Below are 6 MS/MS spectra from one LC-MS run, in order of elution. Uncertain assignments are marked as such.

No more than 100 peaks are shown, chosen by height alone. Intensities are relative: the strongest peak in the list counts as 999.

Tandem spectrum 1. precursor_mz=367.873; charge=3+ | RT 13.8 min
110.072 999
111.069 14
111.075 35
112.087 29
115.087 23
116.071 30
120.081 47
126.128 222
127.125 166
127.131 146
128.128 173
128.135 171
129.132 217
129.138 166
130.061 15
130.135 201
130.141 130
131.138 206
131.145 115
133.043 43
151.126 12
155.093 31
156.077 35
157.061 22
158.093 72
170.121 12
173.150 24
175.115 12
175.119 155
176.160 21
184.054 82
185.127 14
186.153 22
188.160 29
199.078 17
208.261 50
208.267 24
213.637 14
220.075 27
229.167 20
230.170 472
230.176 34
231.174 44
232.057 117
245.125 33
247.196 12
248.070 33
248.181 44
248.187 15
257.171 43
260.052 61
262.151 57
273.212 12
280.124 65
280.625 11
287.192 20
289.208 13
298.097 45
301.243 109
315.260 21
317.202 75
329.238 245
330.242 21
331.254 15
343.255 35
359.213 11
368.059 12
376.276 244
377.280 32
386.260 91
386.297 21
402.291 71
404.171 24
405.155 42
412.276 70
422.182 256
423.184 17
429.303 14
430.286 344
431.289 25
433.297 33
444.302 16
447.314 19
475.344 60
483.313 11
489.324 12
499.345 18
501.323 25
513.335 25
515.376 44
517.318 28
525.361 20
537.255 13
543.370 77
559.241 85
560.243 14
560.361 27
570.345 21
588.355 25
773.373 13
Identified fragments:
110.072	imm H
111.075	imm H M+1
112.087	imm R-NH3
126.128	reporter ion
127.125	reporter ion
127.131	reporter ion
128.128	reporter ion
128.135	reporter ion
129.132	reporter ion
129.138	reporter ion
130.135	reporter ion
130.141	reporter ion
131.138	reporter ion
131.145	reporter ion
133.043	imm C(cam)
158.093	y1-NH3
175.119	y1
220.075	int C(cam)S-CO
230.170	tag ion
231.174	tag ion M+1
245.125	y2-NH3
248.070	int C(cam)S
262.151	y2
280.124	y4^2+
280.625	y4^2+ M+1
298.097	int HC(cam)
301.243	a1
329.238	b1
330.242	b1 M+1
402.291	a2
404.171	y3-H2O
405.155	y3-NH3
412.276	b2-H2O
422.182	y3
423.184	y3 M+1
430.286	b2
431.289	b2 M+1
515.376	a3
525.361	b3-H2O
543.370	b3
559.241	y4
560.243	y4 M+1
773.373	y6
What it could be:
1. (tmt)-VTLHC(cam)SR	very strong, 99%

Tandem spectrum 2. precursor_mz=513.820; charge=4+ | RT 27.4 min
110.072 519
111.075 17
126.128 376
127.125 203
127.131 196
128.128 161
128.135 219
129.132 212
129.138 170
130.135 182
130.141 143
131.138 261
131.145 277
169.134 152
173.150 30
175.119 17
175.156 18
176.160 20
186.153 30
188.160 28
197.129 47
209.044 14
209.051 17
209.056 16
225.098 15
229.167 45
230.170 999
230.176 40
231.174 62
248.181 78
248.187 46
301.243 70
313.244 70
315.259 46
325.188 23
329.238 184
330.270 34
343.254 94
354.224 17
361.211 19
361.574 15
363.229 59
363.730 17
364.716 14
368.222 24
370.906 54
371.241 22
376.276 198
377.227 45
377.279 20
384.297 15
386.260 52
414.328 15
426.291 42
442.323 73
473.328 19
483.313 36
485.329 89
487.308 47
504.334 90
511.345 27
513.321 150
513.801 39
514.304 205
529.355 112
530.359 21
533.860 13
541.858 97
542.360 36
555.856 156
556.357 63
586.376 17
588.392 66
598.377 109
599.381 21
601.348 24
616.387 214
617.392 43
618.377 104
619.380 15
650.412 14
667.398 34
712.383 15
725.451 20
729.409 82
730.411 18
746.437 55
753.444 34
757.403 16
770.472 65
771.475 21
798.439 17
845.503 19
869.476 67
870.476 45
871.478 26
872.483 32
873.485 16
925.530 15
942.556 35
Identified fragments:
110.072	imm H
111.075	imm H M+1
126.128	reporter ion
127.125	reporter ion
127.131	reporter ion
128.128	reporter ion
128.135	reporter ion
129.132	reporter ion
129.138	reporter ion
130.135	reporter ion
130.141	reporter ion
131.138	reporter ion
131.145	reporter ion
169.134	int PV-CO
197.129	int PV
225.098	int SH
230.170	tag ion
231.174	tag ion M+1
315.259	a1
325.188	int PVQ
343.254	b1
368.222	b5-H2O^2+
370.906	b6^3+
371.241	b6^3+ M+1
376.276	y1
377.227	b5^2+
377.279	y1 M+1
414.328	a2
442.323	b2
487.308	y2-NH3
504.334	y2
511.345	b3-H2O
529.355	b3
530.359	b3 M+1
555.856	b6^2+
556.357	b6^2+ M+1
588.392	a4
598.377	b4-H2O
599.381	b4-H2O M+1
601.348	y3-NH3
616.387	b4
617.392	b4 M+1
618.377	y3
619.380	y3 M+1
650.412	y7^2+
725.451	a5
729.409	y4-NH3
730.411	y4-NH3 M+1
746.437	y4
753.444	b5
845.503	y5
925.530	y6-NH3
942.556	y6
What it could be:
1. (tmt)-LVSSHK(tmt)PVQNQK(tmt)	very strong, 99%

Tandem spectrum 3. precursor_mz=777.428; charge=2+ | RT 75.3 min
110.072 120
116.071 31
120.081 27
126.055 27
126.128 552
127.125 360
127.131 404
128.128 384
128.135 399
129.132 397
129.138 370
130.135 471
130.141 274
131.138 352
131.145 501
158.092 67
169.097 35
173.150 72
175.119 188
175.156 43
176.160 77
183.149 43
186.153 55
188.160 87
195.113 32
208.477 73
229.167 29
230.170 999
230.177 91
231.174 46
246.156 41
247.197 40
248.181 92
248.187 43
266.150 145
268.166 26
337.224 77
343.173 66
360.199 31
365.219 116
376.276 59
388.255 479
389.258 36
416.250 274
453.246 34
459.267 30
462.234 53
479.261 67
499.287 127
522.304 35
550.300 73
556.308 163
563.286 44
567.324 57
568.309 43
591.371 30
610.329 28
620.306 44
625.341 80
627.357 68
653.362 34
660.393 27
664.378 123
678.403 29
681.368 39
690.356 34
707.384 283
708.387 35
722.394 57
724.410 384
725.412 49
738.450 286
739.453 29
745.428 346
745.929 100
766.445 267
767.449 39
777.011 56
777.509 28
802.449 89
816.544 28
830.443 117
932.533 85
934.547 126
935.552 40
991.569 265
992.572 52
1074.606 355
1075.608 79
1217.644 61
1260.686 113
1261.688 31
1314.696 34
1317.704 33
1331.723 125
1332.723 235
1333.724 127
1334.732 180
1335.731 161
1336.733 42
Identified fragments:
126.128	reporter ion
127.125	reporter ion
127.131	reporter ion
128.128	reporter ion
128.135	reporter ion
129.132	reporter ion
129.138	reporter ion
130.135	reporter ion
130.141	reporter ion
131.138	reporter ion
131.145	reporter ion
158.092	y1-NH3
175.119	y1
230.170	tag ion
231.174	tag ion M+1
246.156	y2
266.150	int PPA
268.166	int GPI
343.173	y3-NH3
360.199	y3
365.219	int GPIP
388.255	a1
389.258	a1 M+1
416.250	b1
453.246	int PAVNA
459.267	y4
479.261	int PPAVN
499.287	b2-CH4SO
550.300	int PPAVNA
556.308	b3-CH4SO
563.286	b2
610.329	y6-NH3
620.306	b3
627.357	y6
653.362	b4-CH4SO
707.384	y7-NH3
708.387	y7-NH3 M+1
724.410	y7
725.412	y7 M+1
745.428	precursor-CH4SO^2+
745.929	precursor-CH4SO^2+ M+1
766.445	b5-CH4SO
767.449	b5-CH4SO M+1
802.449	a5
830.443	b5
934.547	y9
935.552	y9 M+1
991.569	y10
992.572	y10 M+1
1074.606	y11-CH4SO
1075.608	y11-CH4SO M+1
What it could be:
1. (tmt)-WM(ox)GPIPPAVNAR	very strong, 99%

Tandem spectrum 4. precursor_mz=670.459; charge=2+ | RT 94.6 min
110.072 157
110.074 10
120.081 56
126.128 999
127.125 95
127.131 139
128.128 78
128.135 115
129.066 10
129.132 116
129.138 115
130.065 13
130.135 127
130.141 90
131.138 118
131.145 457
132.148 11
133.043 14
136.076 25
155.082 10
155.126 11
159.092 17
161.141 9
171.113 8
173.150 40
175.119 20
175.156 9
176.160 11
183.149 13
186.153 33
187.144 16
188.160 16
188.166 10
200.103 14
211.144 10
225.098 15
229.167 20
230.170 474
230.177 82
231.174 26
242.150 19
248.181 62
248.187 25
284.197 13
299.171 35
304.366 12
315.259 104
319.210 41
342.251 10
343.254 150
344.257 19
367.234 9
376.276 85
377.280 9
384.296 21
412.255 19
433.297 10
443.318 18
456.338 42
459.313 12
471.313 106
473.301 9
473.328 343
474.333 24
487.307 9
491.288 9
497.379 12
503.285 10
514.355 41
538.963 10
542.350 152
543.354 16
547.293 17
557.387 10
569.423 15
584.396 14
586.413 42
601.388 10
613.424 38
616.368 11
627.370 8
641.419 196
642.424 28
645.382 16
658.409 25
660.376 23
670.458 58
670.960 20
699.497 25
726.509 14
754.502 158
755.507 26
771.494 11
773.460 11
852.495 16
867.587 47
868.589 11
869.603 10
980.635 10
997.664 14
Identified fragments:
126.128	reporter ion
127.125	reporter ion
127.131	reporter ion
128.128	reporter ion
128.135	reporter ion
129.132	reporter ion
129.138	reporter ion
130.135	reporter ion
130.141	reporter ion
131.138	reporter ion
131.145	reporter ion
132.148	reporter ion M+1
230.170	tag ion
231.174	tag ion M+1
315.259	a1
343.254	b1
344.257	b1 M+1
376.276	y1
377.280	y1 M+1
456.338	b2
487.307	y2-NH3
569.423	b3
601.388	y3
658.409	y4
670.458	precursor^2+
670.960	precursor^2+ M+1
771.494	y5
980.635	y7-NH3
997.664	y7
What it could be:
1. (tmt)-LLIIGPQK(tmt)	weak, 45%
2. (tmt)-LLIIGQPK(tmt)	weak, 40%
These differ by one swap of neighbours.

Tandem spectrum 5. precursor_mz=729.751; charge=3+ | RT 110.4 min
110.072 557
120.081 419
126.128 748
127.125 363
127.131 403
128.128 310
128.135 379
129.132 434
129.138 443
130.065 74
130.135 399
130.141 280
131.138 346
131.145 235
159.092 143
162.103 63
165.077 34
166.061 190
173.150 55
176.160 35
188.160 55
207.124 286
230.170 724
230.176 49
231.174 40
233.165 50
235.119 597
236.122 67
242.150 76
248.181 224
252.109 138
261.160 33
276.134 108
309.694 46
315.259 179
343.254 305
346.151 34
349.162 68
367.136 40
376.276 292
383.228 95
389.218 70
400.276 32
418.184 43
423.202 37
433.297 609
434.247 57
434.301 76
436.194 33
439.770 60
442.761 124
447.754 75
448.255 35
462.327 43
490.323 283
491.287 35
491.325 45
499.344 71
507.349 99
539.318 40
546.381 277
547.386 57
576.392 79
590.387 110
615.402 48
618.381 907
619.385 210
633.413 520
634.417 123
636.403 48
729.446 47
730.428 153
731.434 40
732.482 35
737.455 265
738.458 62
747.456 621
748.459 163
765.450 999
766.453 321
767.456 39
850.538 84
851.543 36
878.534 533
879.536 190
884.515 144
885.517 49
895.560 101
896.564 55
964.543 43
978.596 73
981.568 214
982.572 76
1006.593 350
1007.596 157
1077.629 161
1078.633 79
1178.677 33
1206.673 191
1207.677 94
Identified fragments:
110.072	imm H
120.081	imm F
126.128	reporter ion
127.125	reporter ion
127.131	reporter ion
128.128	reporter ion
128.135	reporter ion
129.132	reporter ion
129.138	reporter ion
130.135	reporter ion
130.141	reporter ion
131.138	reporter ion
131.145	reporter ion
207.124	int PH-CO
230.170	tag ion
231.174	tag ion M+1
233.165	int FL-CO
235.119	int PH
236.122	int PH M+1
242.150	int LQ
252.109	int HN
261.160	int FL
276.134	int FQ
315.259	a1
343.254	b1
349.162	int PHN
376.276	y1
389.218	int QFL
423.202	int FQF
433.297	y2
434.247	y6-NH3^2+
434.301	y2 M+1
436.194	int PHNS
442.761	y6^2+
462.327	a2
490.323	b2
491.287	y7^2+
491.325	b2 M+1
546.381	y3
547.386	y3 M+1
590.387	a3
615.402	y4-H2O
618.381	b3
619.385	b3 M+1
633.413	y4
634.417	y4 M+1
737.455	a4
738.458	a4 M+1
747.456	y5
748.459	y5 M+1
765.450	b4
766.453	b4 M+1
767.456	b4 M+2
850.538	a5
851.543	a5 M+1
878.534	b5
879.536	b5 M+1
884.515	y6
885.517	y6 M+1
964.543	y7-NH3
978.596	a6
981.568	y7
982.572	y7 M+1
1006.593	b6
1007.596	b6 M+1
1077.629	b7
1078.633	b7 M+1
1178.677	a8
1206.673	b8
1207.677	b8 M+1
What it could be:
1. (tmt)-LFQFLQAEPHNSLGK(tmt)	very strong, 99%

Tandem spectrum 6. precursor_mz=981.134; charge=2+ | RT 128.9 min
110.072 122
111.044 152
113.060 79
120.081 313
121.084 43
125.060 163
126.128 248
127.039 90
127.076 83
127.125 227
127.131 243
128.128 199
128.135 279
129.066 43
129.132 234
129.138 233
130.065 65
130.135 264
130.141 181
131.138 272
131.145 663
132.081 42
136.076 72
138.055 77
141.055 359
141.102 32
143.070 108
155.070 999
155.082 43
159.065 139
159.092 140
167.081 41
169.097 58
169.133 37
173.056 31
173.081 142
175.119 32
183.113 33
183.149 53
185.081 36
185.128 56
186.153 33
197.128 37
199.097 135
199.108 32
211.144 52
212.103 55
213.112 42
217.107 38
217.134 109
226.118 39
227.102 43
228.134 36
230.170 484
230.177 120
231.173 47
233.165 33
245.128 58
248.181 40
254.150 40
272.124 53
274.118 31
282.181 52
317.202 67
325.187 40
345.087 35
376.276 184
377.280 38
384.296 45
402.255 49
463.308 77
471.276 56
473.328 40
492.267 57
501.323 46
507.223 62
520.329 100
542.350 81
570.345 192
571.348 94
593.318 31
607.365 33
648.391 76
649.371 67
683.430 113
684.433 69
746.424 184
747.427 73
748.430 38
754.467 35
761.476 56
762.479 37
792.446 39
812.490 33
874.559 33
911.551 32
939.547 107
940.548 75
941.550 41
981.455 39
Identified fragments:
120.081	imm F
121.084	imm F M+1
126.128	reporter ion
127.125	reporter ion
127.131	reporter ion
128.128	reporter ion
128.135	reporter ion
129.132	reporter ion
129.138	reporter ion
130.135	reporter ion
130.141	reporter ion
131.138	reporter ion
131.145	reporter ion
230.170	tag ion
231.173	tag ion M+1
376.276	y1
377.280	y1 M+1
402.255	b2
473.328	a3
501.323	b3
648.391	b4
761.476	b5
762.479	b5 M+1
874.559	b6
What it could be:
1. (tmt)-ATVFLLPALIFAVK(tmt)	strong, 90%

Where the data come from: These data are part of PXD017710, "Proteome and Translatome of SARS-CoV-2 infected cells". Origin (species): Homo sapiens. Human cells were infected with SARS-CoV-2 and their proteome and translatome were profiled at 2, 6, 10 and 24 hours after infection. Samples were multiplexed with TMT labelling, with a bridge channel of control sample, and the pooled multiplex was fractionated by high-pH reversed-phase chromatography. The sample: run type: fraction series; material: cells; fraction: 8. Digest: trypsin. Data were collected with HCD fragmentation on Q Exactive HF.